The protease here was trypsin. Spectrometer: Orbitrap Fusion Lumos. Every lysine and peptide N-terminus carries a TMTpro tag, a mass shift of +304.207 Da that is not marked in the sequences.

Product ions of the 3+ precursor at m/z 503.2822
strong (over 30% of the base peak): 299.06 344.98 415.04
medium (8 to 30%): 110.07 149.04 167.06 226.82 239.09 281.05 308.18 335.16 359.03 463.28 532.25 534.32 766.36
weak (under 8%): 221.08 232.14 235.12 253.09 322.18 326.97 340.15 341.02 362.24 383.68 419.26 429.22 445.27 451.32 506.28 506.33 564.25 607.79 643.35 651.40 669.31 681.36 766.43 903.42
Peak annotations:
y_1	451.32
y_3	651.40
y_4	766.43
b_1	419.26
b_2	506.28
b_3	643.35
b_3^2	322.18
b_5^2	429.22
Imm-H	110.07
Rank 1: NSHVN[+0.9840]AEK
Reliability: moderate, 70%
Next best: anything else (very weak, 30%)
Measured neutral mass: 1506.825 Da